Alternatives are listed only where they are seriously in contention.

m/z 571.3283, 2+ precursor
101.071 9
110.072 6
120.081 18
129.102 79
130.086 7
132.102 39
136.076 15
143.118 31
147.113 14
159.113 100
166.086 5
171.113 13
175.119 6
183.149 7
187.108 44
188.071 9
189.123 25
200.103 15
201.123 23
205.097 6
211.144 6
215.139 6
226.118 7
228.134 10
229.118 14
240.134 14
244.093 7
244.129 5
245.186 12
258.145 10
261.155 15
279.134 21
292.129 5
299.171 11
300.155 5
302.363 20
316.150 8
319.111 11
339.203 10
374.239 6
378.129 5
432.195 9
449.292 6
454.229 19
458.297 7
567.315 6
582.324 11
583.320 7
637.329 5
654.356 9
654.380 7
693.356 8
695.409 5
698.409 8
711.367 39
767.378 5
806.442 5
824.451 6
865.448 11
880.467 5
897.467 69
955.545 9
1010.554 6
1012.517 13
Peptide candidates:
1. SVEKPIQDLL (almost certain)
PTMs: none
Formula: C51H88N12O17
Precursor error: +2.6 ppm
Measured neutral mass: 1140.642 Da
Specificity: one end was not made by the enzyme
Ion assignments: 159.11 (a2), 897.47 (b8), 187.11 (b2), 132.10 (y1), 454.23 (internal PIQD), 245.19 (y2), 339.20 (internal PIQ), 101.07 (immonium Q), 955.55 (y8), 316.15 (b3), 698.41 (y6), 654.38 (b6), 567.32 (internal PIQDL), 1010.55 (b9)

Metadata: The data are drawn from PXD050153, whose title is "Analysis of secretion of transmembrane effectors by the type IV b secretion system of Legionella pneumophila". Derived from Legionella pneumophila. Protein digestion was performed with trypsin. Which instrument and fragmentation? Q Exactive and HCD.